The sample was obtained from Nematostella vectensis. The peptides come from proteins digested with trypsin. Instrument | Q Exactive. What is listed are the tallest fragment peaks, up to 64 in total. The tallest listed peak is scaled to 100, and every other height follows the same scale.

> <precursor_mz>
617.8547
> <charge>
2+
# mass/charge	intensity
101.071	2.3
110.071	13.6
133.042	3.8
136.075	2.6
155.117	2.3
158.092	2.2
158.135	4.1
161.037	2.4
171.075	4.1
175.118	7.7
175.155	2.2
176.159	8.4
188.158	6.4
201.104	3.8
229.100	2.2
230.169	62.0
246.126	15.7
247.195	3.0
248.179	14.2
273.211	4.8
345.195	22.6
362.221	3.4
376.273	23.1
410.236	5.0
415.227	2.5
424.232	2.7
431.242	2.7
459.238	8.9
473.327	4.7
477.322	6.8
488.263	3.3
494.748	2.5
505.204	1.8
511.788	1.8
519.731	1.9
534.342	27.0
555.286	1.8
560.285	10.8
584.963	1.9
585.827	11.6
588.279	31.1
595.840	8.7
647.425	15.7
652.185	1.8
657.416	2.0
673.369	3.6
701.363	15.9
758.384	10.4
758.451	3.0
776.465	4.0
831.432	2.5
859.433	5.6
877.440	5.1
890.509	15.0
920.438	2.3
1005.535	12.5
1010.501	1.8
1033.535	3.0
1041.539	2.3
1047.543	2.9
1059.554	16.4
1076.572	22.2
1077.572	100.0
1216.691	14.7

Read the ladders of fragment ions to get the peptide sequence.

A neutral mass of 1233.695 Da follows from the precursor at m/z 617.8547 with charge 2+.

Reading from the C-terminal end, the y series starts at water plus a proton (19.018):
y1 376.273: +357.255 = K(+229.16)
y2 477.322: +101.049 = T
y3 534.342: +57.020 = G
y4 647.425: +113.083 = L/I
y5 776.465: +129.040 = E
y6 890.509: +114.044 = N
What is left from the last y ion to MH+: 344.19 = D with the terminal +229.16

b ions in order from the N-terminus, measured from a proton (1.007):
b1 345.195: +344.188 = D with the terminal +229.16
b2 459.238: +114.043 = N
b3 588.279: +129.041 = E
b4 701.363: +113.084 = L/I
b5 758.384: +57.021 = G
b6 859.433: +101.049 = T
The whole peptide (MH+ - H2O) lies 357.26 above the last b ion, matching K(+229.16)

So the match is [+229.1629]-DNELGTK[+229.1629], and its mass works out to 1233.697 Da. The steps do not tell L from I, so the letters chosen there are not shown by the ladders.

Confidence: confident
Fragment ions: intact tag 230.17; b1 345.20; y1 376.27; a2 431.24; b2 459.24; y2 477.32; y3 534.34; a3 560.29; b3 588.28; y4 647.43; a4 673.37; b4 701.36; b5 758.38; y5-H2O 758.45; y5 776.47; a6 831.43; b6 859.43; y6 890.51